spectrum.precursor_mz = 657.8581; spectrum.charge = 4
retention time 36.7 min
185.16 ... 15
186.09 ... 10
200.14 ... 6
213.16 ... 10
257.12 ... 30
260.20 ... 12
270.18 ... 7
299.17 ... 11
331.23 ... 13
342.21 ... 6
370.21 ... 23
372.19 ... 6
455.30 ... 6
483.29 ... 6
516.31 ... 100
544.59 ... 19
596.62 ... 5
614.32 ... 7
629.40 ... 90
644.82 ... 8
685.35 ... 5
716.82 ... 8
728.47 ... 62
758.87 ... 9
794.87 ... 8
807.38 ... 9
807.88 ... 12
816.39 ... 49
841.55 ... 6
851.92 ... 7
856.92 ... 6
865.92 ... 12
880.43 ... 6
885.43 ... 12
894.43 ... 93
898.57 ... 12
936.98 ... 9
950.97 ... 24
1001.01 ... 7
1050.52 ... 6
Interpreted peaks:
- int. IV-CO, 185.16
- int. GQ, 186.09
- b2, 200.14
- int. IV, 213.16
- int. GQA, 257.12
- y2, 260.20
- int. VGI, 270.18
- int. LGQ, 299.17
- y3, 331.23
- int. LGQA, 370.21
- b4, 372.19
- y5, 516.31
- b15+++, 544.59
- b17+++, 596.62
- b6, 614.32
- y6, 629.40
- b12++, 644.82
- b13-H2O++, 685.35
- y7, 728.47
- b14++, 758.87
- b15-H2O++, 807.38
- b15-H2O++ isotope, 807.88
- b15++, 816.39
- y8, 841.55
- b16-H2O++, 856.92
- b16++, 865.92
- b17-H2O++, 885.43
- b17++, 894.43
- y9, 898.57
- b18++, 950.97
- b10, 1050.52
Leading candidate: AKGDLEIDAHHTVEDVGIVLGQAIK, near certain
Mods: none
Molecular formula: C115H190N32O38
Error: +4.3 ppm
Cleavages seen: 14 of 24
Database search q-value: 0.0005
Source protein: Imidazoleglycerol-phosphate dehydratase (hisB, A3DJF3)
Residues: 56-80
Neutral mass: 2627.403 Da
Order not shown by the fragments: A1-K2, G3-D4, L5-E6, I7-H10, H11-T12, V13-E14, G21-Q22, I24-K25

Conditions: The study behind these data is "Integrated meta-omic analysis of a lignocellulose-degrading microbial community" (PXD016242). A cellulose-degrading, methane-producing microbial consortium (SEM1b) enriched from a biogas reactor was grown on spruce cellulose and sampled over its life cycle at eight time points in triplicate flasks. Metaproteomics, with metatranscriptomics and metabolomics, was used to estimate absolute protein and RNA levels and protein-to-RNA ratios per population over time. Experimental condition: organism: SEM1b microbial consortium (Ruminiclostridium thermocellum, Coprothermobacter proteolyticus, Methanothermobacter thermautotrophicus and others); material: cells from culture; medium: spruce cellulose medium; time: 13 h. The proteins underwent trypsin digestion. Instrument = Q Exactive; fragmentation = HCD.